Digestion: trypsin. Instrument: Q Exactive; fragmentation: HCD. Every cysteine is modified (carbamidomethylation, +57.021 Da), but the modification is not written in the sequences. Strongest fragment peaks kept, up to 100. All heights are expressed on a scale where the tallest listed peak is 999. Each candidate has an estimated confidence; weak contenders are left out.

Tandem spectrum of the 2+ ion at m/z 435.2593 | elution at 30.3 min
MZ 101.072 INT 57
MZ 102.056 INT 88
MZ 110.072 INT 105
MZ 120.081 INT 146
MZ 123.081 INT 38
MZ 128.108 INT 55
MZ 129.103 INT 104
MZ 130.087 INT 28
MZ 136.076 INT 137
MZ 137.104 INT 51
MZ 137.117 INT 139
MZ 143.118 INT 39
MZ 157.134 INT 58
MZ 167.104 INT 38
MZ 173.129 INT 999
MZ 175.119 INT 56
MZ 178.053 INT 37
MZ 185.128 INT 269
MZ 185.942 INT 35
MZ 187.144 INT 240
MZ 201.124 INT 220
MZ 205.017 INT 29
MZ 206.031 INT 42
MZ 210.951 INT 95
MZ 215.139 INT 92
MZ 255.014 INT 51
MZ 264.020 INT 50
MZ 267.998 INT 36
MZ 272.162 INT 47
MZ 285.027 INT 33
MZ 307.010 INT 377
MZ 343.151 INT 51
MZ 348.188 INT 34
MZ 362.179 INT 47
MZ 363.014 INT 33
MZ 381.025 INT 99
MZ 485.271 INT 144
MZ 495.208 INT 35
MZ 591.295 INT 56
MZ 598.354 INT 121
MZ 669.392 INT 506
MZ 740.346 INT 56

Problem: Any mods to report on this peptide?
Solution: Yes. To report: a heavy SILAC label on R8.

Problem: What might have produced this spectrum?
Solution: SIALTQAR[Label:13C(6)15N(4)]
Assignment confidence: 98%
Close rivals: none

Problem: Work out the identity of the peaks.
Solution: 101.072 imm Q, 173.129 a2, 185.128 y1, 187.144 LT-CO internal, 201.124 b2, 215.139 LT internal, 272.162 b3, 485.271 y4, 598.354 y5, 669.392 y6

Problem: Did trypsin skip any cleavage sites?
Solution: Zero.

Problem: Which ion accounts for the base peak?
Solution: m/z 173.129 is assigned as a2, that is, the first 2 residues (SI), charge 1+, minus CO.

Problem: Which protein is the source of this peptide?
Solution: Serine palmitoyltransferase 1 (SPTLC1, O15269, Homo sapiens), residues 423 to 430.